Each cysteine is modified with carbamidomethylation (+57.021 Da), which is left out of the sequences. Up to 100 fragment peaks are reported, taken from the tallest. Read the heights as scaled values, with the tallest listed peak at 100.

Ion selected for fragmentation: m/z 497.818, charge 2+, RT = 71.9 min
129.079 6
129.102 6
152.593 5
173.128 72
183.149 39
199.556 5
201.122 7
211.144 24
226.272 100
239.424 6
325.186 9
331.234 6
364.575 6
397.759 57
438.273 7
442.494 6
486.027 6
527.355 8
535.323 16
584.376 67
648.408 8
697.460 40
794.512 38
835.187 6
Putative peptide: SIPLGPVALK (99%)
PTMs: none
Molecular formula: C47H83N11O12
Theoretical neutral mass: 993.6223 Da
Backbone bonds with an ion: 5 of 9
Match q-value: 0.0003
Observed mass: 993.621 Da
Residues whose order the peaks leave open: S1-I2, P6-V7, A8-K10
Peaks accounted for: 331.234 [y3]; 527.355 [y5]; 584.376 [y6]; 697.460 [y7]; 794.512 [y8]; 397.759 [y8++]; 201.122 [b2]; 129.102 [y1-H2O]; 173.128 [a2]; 183.149 [IP-CO internal]; 211.144 [IP internal]; 325.186 [GPVA internal]; 535.323 [PLGPVA internal]

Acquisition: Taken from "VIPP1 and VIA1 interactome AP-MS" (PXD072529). The study covers Synechocystis sp. PCC 6803 and Chlamydomonas reinhardtii. The study identifies interaction partners of the chloroplast protein VIA1 and the thylakoid remodelling factor VIPP1, using FLAG and anti-VIPP1 co-immunoprecipitation with mass spectrometry in Chlamydomonas reinhardtii under standard and high light, in wild type and via1 backgrounds, with bead-only or untagged controls. A FLAG IP of a tagged VIA1 ortholog in Synechocystis sp. PCC 6803 tests conservation. Sample conditions: extract: co-immunoprecipitation eluate, in-gel trypsin digest. Enzyme used for proteolysis: trypsin. Fragmentation was done with HCD.